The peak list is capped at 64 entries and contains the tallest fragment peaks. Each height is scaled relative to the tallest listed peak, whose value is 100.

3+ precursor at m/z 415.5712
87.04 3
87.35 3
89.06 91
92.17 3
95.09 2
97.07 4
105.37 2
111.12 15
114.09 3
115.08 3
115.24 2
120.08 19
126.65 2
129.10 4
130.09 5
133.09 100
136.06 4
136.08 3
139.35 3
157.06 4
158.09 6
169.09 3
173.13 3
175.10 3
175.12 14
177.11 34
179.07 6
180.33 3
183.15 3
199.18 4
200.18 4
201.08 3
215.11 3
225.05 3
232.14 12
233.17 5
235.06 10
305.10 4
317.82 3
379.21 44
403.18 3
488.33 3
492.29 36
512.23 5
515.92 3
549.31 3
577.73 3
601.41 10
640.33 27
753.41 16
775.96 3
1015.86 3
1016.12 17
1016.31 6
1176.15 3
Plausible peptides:
#1 KPLADDILFGR	99%
Chemical formula: C57H93N15O16
Calculated mass: 1243.6925 Da
Precursor error: -0.6 ppm
Cleavages seen: 5 of 10
Precursor neutral mass: 1243.692 Da
Peaks accounted for:
87.04 3 n/a
87.35 3 n/a
89.06 91 n/a
92.17 3 n/a
95.09 2 n/a
97.07 4 n/a
105.37 2 n/a
111.12 15 n/a
114.09 3 n/a
115.08 3 n/a
115.24 2 n/a
120.08 19 imm. F
126.65 2 n/a
129.10 4 n/a
130.09 5 n/a
133.09 100 n/a
136.06 4 n/a
136.08 3 n/a
139.35 3 n/a
157.06 4 n/a
158.09 6 y1-NH3
169.09 3 n/a
173.13 3 n/a
175.10 3 n/a
175.12 14 y1
177.11 34 n/a
179.07 6 n/a
180.33 3 n/a
183.15 3 n/a
199.18 4 n/a
200.18 4 n/a
201.08 3 n/a
215.11 3 y2-NH3
225.05 3 n/a
232.14 12 y2
233.17 5 n/a
235.06 10 n/a
305.10 4 n/a
317.82 3 n/a
379.21 44 y3
403.18 3 n/a
488.33 3 n/a
492.29 36 y4
512.23 5 internal PLADD
515.92 3 n/a
549.31 3 n/a
577.73 3 n/a
601.41 10 n/a
640.33 27 b6
753.41 16 b7
775.96 3 n/a
1015.86 3 n/a
1016.12 17 n/a
1016.31 6 n/a
1176.15 3 n/a

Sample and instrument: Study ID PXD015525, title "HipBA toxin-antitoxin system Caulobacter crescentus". The origin of the sample is Caulobacter vibrioides NA1000. The proteins were cleaved with trypsin. Spectra from Q Exactive, fragmentation method HCD.